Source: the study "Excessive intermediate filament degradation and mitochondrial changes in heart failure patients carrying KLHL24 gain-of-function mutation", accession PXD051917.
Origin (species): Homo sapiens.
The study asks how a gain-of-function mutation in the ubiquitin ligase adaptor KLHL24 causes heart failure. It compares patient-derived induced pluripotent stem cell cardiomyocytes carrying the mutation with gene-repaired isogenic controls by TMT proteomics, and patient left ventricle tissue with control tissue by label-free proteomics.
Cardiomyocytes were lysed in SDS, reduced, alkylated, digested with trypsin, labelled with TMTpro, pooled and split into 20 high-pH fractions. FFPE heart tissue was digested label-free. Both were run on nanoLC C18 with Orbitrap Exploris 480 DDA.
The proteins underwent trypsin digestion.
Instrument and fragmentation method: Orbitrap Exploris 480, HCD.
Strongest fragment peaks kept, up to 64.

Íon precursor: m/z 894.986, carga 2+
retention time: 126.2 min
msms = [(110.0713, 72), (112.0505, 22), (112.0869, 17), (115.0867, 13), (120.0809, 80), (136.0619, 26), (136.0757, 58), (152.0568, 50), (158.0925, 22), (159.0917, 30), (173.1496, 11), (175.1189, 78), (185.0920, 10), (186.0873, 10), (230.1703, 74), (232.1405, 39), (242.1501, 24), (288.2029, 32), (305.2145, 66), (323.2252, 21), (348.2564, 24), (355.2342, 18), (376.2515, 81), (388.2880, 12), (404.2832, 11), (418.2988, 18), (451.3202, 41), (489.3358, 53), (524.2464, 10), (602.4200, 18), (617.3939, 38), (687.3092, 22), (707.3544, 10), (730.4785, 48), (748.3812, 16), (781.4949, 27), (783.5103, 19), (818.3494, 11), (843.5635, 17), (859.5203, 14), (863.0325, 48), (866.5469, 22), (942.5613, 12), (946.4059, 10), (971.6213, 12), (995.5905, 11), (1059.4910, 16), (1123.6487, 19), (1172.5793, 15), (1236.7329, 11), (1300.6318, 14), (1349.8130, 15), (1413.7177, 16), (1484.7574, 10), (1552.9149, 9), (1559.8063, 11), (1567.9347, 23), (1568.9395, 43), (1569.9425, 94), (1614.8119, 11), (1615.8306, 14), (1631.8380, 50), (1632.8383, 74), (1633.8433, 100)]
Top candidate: (tmtpro)-ALQLLQMYYEGR
Confidence: 99%
Could also be: -
Modifications: a TMTpro tag on the N-terminus
Intensity explained: 36%
Bond coverage: 10 of 11
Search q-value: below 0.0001
From protein: RNA cytidine acetyltransferase (NAT10, Q9H0A0)
Species: Homo sapiens
Observed mass: 1787.957 Da
Order not shown by the fragments: Y9-E10
Peaks accounted for: 112.0869 (immonium R-NH3); 136.0757 (immonium Y); 158.0925 (y1-NH3); 175.1189 (y1); 232.1405 (y2); 305.2145 (cleaved tag); 348.2564 (a1); 355.2342 (internal LQL); 376.2515 (b1); 489.3358 (b2); 524.2464 (y4); 617.3939 (b3); 687.3092 (y5); 730.4785 (b4); 818.3494 (y6); 843.5635 (b5); 946.4059 (y7); 971.6213 (b6); 1059.4910 (y8); 1172.5793 (y9); 1300.6318 (y10); 1413.7177 (y11)